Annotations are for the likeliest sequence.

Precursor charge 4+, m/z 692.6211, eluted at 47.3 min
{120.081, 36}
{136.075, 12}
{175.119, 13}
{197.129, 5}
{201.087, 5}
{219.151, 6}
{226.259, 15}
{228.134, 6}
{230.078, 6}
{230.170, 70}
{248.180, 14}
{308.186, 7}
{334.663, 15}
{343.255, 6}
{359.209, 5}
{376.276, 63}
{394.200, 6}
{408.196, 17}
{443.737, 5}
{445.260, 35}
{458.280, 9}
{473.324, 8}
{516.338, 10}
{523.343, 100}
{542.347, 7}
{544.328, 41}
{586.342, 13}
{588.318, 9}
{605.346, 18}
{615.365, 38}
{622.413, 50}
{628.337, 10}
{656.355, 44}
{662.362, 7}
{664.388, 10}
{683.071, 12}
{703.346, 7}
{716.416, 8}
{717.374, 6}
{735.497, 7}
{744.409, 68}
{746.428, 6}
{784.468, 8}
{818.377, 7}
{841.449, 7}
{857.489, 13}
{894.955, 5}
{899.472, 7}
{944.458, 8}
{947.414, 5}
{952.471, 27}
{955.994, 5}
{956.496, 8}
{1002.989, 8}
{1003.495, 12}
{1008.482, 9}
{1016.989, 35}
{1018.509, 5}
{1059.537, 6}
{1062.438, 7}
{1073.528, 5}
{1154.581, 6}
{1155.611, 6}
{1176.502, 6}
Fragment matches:
120.081 → imm F
201.087 → int AE
228.134 → int QV
230.078 → int ND
230.170 → whole tag
376.276 → y(1)
445.260 → b(2)
516.338 → a(3)
523.343 → y(2)
544.328 → b(3)
588.318 → int DDK[TMT6plex]
615.365 → b(4)
622.413 → y(3)
703.346 → int DDDK[TMT6plex]
716.416 → a(5)
735.497 → y(4)
744.409 → b(5)
841.449 → y(10)++
857.489 → b(6)
894.955 → b(12)++
952.471 → b(13)++
955.994 → y(12)++
956.496 → y(12)++ iso1
1008.482 → b(14)-NH3++
1016.989 → b(14)++
1073.528 → b(15)++
Call: [TMT6plex]-SQVAELNDDDK[TMT6plex]DDEIVFK[TMT6plex], 99%
PTMs: a TMT 6/10/11-plex tag on the N-terminus, a TMT 6/10/11-plex tag on K11 and a TMT 6/10/11-plex tag on K18 | Elemental formula: C112[13C]12H198N25[15N]3O42 | Error: +0.8 ppm | Explained intensity: 65% | Backbone bonds with an ion: 12 of 17 | Species: Homo sapiens | Measured neutral mass: 2766.455 Da | Stretches of unproven order: S1-Q2, N7-D8, D9-D12

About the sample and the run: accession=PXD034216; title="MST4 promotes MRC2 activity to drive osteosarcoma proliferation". Sample species: Homo sapiens. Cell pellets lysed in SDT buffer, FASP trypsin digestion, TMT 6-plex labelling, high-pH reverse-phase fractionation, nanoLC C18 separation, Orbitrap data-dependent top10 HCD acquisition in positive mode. Conditions of this sample: strain: SaOS-2; material: osteosarcoma cells; tmt mix: MST4 overexpression and empty vector control, three replicates each. Proteins were subjected to digestion with trypsin. Peptides were fragmented with HCD and the spectra were recorded on Orbitrap Fusion.